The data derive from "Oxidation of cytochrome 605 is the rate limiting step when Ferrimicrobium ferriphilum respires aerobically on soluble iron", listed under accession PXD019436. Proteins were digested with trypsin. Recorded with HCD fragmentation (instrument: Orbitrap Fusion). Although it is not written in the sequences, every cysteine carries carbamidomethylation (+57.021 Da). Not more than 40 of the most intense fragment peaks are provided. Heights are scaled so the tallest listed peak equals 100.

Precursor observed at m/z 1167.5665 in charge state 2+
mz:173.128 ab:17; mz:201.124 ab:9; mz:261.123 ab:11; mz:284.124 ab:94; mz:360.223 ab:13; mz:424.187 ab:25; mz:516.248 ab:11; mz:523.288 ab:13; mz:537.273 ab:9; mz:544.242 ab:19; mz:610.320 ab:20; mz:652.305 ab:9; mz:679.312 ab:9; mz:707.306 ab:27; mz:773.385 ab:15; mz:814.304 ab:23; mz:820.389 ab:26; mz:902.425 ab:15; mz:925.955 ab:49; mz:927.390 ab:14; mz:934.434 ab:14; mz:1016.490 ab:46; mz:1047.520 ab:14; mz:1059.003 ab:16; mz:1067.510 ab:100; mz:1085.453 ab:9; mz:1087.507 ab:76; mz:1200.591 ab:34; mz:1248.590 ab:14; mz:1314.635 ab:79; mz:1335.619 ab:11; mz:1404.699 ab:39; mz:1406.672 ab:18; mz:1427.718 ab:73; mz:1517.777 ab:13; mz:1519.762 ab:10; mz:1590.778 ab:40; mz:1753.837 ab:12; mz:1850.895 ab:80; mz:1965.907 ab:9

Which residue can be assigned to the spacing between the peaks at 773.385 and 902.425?
The observed gap, 129.040, agrees with the residue mass of glutamate (E), 129.043.

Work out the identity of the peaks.
173.13 (a2) | 201.12 (b2) | 261.12 (PY internal) | 284.12 (PAD internal) | 360.22 (y3) | 424.19 (PYY internal) | 523.29 (y4) | 537.27 (PYYL internal) | 544.24 (PADPY internal) | 610.32 (y5) | 707.31 (PADPYY internal) | 773.39 (y6) | 902.43 (y7) | 925.96 (y15++) | 1059.00 (y18-NH3++) | 1067.51 (y18++) | 1087.51 (y9) | 1200.59 (y10) | 1314.64 (y11) | 1427.72 (y12) | 1590.78 (y13) | 1753.84 (y14) | 1850.90 (y15)

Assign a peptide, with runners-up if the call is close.
TVPADPYYLNLANEYSYNVK
Est. probability: 99%